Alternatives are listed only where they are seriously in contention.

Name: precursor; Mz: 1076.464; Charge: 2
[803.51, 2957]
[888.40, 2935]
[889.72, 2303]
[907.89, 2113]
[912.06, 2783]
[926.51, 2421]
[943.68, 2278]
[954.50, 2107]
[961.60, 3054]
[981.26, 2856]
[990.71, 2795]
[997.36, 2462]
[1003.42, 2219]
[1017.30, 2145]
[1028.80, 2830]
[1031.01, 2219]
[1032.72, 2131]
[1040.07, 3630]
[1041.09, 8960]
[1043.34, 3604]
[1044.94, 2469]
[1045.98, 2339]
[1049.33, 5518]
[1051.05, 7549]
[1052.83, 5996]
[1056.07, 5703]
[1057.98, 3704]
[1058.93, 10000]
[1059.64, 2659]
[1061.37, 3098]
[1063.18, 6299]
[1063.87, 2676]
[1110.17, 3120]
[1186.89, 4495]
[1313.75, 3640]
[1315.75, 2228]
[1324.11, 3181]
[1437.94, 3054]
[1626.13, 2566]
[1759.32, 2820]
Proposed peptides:
1) SAQELDADLENYHAEAM[Oxidation]QT (probable)
Elemental formula: C88H134N24O37S; Bond coverage: 5 of 18; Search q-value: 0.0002; Protein's organism: Selaginella moellendorffii; Observed mass: 2150.913 Da
Annotated peaks: y7+ at 803.51, y12+ at 1437.94, b9+ at 943.68, b11+ at 1186.89, b18++ at 1017.30

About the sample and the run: Organism(s): Selaginella moellendorffii. The sample: run type: fraction series; material: green tissue; extract: native protein extract, size exclusion chromatography; fraction: SEC fraction 03. Proteolysis was carried out with trypsin. The instrument used was Orbitrap Fusion Lumos. Fragment tolerance: 0.5 m/z.